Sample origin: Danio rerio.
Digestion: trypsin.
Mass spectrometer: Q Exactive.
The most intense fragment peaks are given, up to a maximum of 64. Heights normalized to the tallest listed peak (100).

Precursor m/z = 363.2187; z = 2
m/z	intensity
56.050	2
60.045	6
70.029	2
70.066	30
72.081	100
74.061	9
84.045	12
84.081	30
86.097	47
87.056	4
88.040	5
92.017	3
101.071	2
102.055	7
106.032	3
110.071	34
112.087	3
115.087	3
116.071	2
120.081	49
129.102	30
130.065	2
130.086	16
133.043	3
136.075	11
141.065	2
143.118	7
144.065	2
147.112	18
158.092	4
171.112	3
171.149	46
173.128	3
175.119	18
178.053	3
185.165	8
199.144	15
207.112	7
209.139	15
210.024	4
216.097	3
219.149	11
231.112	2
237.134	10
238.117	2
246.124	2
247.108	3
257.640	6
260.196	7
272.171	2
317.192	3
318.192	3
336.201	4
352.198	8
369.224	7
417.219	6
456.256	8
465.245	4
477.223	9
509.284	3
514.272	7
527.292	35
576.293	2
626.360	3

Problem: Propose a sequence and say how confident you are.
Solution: VVASPPR (99%)

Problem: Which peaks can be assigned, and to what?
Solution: immonium S 60.045 | immonium P 70.066 | immonium V 72.081 | immonium R-NH3 112.087 | y1-NH3 158.092 | a2 171.149 | y1 175.119 | b2 199.144 | y2 272.171 | y3-NH3 352.198 | y3 369.224 | y4 456.256 | y5-H2O 509.284 | y5 527.292 | y6 626.360